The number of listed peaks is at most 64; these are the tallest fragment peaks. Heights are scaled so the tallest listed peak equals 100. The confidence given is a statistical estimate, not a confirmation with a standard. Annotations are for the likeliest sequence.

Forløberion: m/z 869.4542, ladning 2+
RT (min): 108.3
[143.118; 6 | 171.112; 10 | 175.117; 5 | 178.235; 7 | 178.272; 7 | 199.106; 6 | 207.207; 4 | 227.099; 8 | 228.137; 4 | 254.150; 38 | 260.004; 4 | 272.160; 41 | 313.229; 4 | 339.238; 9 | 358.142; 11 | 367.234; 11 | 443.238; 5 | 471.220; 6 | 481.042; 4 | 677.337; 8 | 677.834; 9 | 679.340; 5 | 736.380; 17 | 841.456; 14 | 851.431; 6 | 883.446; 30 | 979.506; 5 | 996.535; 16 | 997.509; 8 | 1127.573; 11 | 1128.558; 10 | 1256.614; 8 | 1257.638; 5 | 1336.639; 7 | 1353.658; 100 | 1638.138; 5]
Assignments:
y11: 1353.658
b3: 272.160
b3-18: 254.150
y7: 883.446
y6: 736.380
y8: 996.535
int(PEM): 358.142
y9: 1127.573
b4-18: 367.234
b2: 171.112
y11^2+ M+1: 677.834
y10: 1256.614
y11^2+: 677.337
y11-17: 1336.639
a2: 143.118
y5: 679.340
y8-17: 979.506
y1: 175.117
Rank 1: GLTLPEMIFGNNYIR
P(correct): 0.99
Alternatives: nothing close
Theoretical neutral mass: 1736.8920 Da
Error: +1.1 ppm
Matched intensity: 75%
Backbone bonds with an ion: 10 of 14
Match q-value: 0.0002

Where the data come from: Digested with trypsin. Fragmentation | HCD.